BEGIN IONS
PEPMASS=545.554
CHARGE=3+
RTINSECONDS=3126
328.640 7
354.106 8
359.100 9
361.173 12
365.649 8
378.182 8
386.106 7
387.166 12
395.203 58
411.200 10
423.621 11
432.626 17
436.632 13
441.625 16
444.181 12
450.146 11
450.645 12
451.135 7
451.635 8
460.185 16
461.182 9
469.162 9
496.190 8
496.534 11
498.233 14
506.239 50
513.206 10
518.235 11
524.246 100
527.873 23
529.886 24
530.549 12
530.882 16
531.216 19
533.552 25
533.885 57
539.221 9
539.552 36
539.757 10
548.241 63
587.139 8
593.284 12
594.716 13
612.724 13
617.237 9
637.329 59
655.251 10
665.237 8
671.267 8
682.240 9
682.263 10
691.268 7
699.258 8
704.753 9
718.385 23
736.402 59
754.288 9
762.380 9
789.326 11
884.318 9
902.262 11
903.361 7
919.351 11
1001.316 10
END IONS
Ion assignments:
378.182 → y3-17
387.166 → b3
395.203 → y3
444.181 → b4
506.239 → y4-18
513.206 → b5-18
524.246 → y4
531.216 → b5
539.552 → parent-18^3+
637.329 → y5
682.263 → y11^2+
718.385 → y6-18
736.402 → y6
Candidate: RDDGSWEVIEGYR with an iron(III) ion in place of three protons (+52.911 Da); the site is not settled (prob. 0.90)
Observed mass: 1633.640 Da

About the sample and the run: Taxonomy: Homo sapiens. The digestion used trypsin. Instrument used: timsTOF Pro.